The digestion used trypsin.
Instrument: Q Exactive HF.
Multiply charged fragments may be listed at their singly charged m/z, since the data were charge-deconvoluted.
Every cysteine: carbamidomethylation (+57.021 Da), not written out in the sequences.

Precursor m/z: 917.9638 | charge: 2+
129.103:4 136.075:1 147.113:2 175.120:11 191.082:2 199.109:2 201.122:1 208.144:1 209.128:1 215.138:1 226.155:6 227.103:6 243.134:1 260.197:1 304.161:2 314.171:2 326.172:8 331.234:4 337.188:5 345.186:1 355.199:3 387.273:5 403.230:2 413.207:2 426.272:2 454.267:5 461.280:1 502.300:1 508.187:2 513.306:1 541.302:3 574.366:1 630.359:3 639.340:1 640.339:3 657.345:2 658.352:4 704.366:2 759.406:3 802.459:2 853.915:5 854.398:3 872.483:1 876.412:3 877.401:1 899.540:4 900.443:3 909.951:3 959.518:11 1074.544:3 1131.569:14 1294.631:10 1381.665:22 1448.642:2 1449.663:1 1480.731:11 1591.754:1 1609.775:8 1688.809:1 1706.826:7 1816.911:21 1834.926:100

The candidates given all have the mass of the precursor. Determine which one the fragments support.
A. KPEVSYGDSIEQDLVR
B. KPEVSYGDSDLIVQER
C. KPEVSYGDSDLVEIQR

A - KPEVSYGDSIEQDLVR. Matched b and y ions: 21 for A, 18 for B and 17 for C.

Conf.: 0.99
Fragment matches:
- imm. Y, 136.075
- y1, 175.120
- int(PE-28), 199.109
- int(SI), 201.122
- b2-18, 208.144
- b2-17, 209.128
- int(IE-28), 215.138
- b2, 226.155
- int(PE), 227.103
- int(IE), 243.134
- int(PEV), 326.172
- b3-18, 337.188
- b3, 355.199
- y3, 387.273
- int(PEVS), 413.207
- a4, 426.272
- b4, 454.267
- y4, 502.300
- a5, 513.306
- b5, 541.302
- y5, 630.359
- b6, 704.366
- y6, 759.406
- y15^2, 853.915
- y7, 872.483
- b8, 876.412
- y8, 959.518
- y9, 1074.544
- y10, 1131.569
- y11, 1294.631
- y12, 1381.665
- y13, 1480.731
- y14-18, 1591.754
- y14, 1609.775
- y15-18, 1688.809
- y15, 1706.826
- precursor, 1834.926